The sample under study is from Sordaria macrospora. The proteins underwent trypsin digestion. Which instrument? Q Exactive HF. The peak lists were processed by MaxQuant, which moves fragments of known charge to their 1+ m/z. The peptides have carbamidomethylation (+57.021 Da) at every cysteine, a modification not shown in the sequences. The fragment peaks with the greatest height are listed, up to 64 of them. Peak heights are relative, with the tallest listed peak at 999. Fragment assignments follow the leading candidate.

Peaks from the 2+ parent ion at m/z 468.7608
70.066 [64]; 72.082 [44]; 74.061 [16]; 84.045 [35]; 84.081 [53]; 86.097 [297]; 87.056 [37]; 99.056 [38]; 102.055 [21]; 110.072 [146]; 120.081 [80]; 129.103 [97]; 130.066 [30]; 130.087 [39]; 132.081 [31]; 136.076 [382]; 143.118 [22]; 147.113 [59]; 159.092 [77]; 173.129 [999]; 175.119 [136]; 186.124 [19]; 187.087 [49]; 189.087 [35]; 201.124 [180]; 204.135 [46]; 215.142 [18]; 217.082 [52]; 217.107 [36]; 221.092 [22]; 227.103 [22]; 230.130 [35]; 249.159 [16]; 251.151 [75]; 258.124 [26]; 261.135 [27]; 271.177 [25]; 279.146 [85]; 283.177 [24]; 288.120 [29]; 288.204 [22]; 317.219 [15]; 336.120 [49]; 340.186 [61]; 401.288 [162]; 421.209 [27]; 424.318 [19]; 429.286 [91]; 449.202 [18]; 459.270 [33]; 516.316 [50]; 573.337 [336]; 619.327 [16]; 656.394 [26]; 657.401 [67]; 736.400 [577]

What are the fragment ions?
| m/z | ion |
|---|---|
| 86.097 | immonium L/I |
| 136.076 | immonium Y |
| 173.129 | a2 |
| 175.119 | y1 |
| 201.124 | b2 |
| 221.092 | YG internal |
| 271.177 | y2-NH3 |
| 288.204 | y2 |
| 336.120 | YGD internal |
| 401.288 | y3 |
| 421.209 | b4 |
| 449.202 | LYGD internal |
| 516.316 | y4 |
| 573.337 | y5 |
| 736.400 | y6 |

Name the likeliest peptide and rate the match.
SLYGDIIR, 0.99

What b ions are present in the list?
b2 and b4.

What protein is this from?
Fatty acid synthase subunit alpha (SMACR_00841, A0A8S8ZM27), residues 121 to 128.

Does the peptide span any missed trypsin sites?
There are none.

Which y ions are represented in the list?
y1, y2, y3, y4, y5 and y6.